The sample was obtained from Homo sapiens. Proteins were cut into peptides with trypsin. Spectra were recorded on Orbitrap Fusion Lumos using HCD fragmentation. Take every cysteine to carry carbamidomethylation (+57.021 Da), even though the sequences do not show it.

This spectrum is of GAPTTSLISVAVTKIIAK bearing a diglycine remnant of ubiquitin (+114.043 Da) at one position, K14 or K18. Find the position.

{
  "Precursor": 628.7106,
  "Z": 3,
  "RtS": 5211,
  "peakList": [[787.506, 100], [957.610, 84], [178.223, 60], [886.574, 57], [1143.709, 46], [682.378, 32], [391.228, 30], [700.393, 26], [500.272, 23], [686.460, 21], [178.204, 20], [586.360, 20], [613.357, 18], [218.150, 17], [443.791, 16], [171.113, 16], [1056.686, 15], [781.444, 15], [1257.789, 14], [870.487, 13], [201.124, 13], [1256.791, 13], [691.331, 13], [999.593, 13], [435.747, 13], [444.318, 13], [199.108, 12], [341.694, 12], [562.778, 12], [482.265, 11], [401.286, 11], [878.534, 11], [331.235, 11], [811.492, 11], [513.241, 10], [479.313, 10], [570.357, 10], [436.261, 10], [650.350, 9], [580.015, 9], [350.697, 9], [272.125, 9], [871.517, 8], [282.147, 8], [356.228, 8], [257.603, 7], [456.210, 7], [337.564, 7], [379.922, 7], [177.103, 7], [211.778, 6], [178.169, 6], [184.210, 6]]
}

There is a fit between y2 at 218.150, y3 at 331.235 and y4 at 444.318 and K14, and none between y2 at 218.150, y3 at 331.235 and y4 at 444.318 and K18. The modification is located at K14, i.e. GAPTTSLISVAVTK(gg)IIAK.

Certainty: secure
Fragment ions: y2 218.150, y3 331.235, y4 444.318, y5 686.460, y6 787.506, y7 886.574, y7^2+ 443.791, y8 957.610, y8^2+ 479.313, y9 1056.686, y10 1143.709, y11 1256.791, y16^2+ 878.534, y2-NH3 201.124, internal-VA 171.113, internal-PT 199.108, internal-K(gg)I 356.228, internal-PTTSL 500.272, internal-PTTSLI 613.357, y11 M+1 1257.789